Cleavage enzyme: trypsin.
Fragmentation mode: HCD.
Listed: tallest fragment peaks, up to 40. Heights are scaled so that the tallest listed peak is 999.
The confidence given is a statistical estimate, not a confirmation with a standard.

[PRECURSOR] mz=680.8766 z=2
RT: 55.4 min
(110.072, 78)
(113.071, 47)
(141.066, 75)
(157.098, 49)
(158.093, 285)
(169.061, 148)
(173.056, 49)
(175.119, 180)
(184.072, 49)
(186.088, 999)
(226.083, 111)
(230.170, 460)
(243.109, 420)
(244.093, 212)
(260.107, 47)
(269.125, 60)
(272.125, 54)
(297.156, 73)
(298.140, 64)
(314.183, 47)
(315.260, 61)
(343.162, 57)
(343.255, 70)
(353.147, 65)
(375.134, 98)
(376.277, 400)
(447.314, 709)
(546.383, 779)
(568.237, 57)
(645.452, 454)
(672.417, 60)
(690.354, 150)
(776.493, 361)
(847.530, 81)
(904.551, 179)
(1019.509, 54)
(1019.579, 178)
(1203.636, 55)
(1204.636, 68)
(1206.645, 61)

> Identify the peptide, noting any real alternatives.
NAGVDGAMVVAK(tmt)
Conf.: 0.99

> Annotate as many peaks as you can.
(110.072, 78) ?
(113.071, 47) ?
(141.066, 75) ?
(157.098, 49) internal-GV
(158.093, 285) a(2)
(169.061, 148) b(2)-17
(173.056, 49) internal-DG
(175.119, 180) ?
(184.072, 49) ?
(186.088, 999) b(2)
(226.083, 111) b(3)-17
(230.170, 460) whole tag
(243.109, 420) b(3)
(244.093, 212) internal-DGA
(260.107, 47) internal-GAM
(269.125, 60) ?
(272.125, 54) internal-GVD
(297.156, 73) ?
(298.140, 64) ?
(314.183, 47) ?
(315.260, 61) ?
(343.162, 57) internal-AGVD
(343.255, 70) ?
(353.147, 65) ?
(375.134, 98) internal-DGAM
(376.277, 400) y(1)
(447.314, 709) y(2)
(546.383, 779) y(3)
(568.237, 57) b(7)-17
(645.452, 454) y(4)
(672.417, 60) ?
(690.354, 150) ?
(776.493, 361) y(5)
(847.530, 81) y(6)
(904.551, 179) y(7)
(1019.509, 54) ?
(1019.579, 178) y(8)
(1203.636, 55) ?
(1204.636, 68) ?
(1206.645, 61) ?